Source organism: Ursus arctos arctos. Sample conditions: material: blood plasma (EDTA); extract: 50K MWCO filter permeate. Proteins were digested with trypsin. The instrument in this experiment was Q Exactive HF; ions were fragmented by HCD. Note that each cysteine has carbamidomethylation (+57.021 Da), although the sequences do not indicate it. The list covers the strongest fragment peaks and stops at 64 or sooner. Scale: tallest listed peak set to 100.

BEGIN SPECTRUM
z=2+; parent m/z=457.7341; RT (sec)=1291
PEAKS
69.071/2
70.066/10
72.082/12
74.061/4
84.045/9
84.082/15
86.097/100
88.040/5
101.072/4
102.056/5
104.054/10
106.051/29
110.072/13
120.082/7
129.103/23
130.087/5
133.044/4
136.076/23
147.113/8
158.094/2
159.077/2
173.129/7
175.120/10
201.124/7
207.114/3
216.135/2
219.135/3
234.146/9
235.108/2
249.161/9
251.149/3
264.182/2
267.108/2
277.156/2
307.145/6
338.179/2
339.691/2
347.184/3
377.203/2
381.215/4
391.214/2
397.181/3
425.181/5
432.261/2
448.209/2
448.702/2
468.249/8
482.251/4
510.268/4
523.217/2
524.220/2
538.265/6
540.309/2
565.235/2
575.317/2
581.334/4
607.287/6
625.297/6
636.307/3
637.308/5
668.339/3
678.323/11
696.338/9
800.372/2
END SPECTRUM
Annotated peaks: 106.051 (y1 +S), 219.135 (y2 +L), 377.203 (y4 +SA), 159.077 (b2 +AS), 425.181 (b4 +EH), 538.265 (b5 +L), 625.297 (b6 +S), 696.338 (b7 +A), 88.040 (y1-H2O), 201.124 (y2-H2O), 607.287 (b6-H2O), 678.323 (b7-H2O), 510.268 (a5), 668.339 (a7), 251.149 (HL internal), 267.108 (EH internal), 84.045 (immonium E-H2O), 86.097 (immonium L/I), 102.056 (immonium E), 110.072 (immonium H)
Match: ASEHLSALS, high
Modifications: none
Elemental formula: C38H63N11O15
Theoretical neutral mass: 913.4505 Da
Cleavages seen: 6 of 8
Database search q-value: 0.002
Precursor neutral mass: 913.454 Da
Specificity: one end was not made by the enzyme
Residues the ladder does not order: A1-S2, E3-H4